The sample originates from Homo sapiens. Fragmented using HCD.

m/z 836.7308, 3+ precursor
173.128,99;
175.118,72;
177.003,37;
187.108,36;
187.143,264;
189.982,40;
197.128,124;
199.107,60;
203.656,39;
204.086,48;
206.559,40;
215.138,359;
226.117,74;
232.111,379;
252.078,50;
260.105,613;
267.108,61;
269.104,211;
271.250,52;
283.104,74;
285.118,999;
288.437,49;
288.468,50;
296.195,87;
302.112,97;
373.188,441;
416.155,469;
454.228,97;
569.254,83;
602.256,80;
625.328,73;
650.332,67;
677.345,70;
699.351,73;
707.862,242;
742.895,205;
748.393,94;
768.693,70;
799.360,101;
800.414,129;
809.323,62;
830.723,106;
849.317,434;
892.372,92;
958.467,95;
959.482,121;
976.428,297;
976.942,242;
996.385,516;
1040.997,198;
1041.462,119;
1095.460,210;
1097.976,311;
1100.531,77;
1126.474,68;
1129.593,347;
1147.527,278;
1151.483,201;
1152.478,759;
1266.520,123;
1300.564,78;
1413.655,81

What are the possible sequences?
* LTVDKSRWQQGNVFSC(+57.02)SVMHE: 99%

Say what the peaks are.
y(2) at 285.118; y(3) at 416.155; y(5) at 602.256; y(7) at 849.317; y(8) at 996.385; y(9) at 1095.460; y(11) at 1266.520; y(16)^2 at 976.428; y(18)^2 at 1097.976; y(19)^2 at 1147.527; b(2) at 215.138; b(11)^2 at 650.332; y(2)-H2O at 267.108; b(2)-H2O at 197.128; b(3)-H2O at 296.195; b(13)-NH3^2 at 748.393; a(2) at 187.143; precursor-H2O^3 at 830.723; SV internal at 187.108; MH internal at 269.104

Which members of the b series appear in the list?
b2 and b11.

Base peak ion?
The peak at m/z 285.118 is the ion y(2), which here means the last 2 residues (HE), charge 1+.

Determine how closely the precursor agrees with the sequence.
Calculated m/z: 836.7301; error: +0.8 ppm.